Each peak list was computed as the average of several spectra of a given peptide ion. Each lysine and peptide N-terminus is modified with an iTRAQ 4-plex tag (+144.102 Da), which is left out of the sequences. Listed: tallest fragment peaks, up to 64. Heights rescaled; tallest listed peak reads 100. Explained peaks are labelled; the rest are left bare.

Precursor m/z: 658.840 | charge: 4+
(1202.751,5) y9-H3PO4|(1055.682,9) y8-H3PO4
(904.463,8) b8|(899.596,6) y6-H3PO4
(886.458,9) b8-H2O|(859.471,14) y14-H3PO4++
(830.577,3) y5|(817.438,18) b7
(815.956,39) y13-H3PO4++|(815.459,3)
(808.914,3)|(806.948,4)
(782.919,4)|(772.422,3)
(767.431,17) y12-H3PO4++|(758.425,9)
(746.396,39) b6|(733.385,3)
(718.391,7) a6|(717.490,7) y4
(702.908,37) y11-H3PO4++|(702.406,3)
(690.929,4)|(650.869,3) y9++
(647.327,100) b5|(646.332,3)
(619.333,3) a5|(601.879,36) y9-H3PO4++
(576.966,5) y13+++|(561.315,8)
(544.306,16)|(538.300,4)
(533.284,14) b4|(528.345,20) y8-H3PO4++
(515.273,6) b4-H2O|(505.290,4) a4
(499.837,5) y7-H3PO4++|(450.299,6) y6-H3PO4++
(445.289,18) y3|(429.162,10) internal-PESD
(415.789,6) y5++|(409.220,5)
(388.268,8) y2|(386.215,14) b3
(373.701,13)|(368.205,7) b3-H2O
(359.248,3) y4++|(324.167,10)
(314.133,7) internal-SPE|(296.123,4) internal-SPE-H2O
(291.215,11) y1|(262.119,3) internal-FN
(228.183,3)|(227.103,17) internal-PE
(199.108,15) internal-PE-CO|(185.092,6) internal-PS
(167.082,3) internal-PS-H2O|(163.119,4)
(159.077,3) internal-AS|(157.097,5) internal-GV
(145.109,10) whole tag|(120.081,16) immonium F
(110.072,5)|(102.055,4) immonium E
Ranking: {"GPSFNVASPESDFGVS[Phospho]LKGPK": "99%"}
Molecular formula: C107[13C]9H183N27[15N]3O37P
Order not shown by the fragments: G1-S3, P9-D12, F13-S16

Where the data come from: Sample from Mus musculus. Fragmentation type: HCD.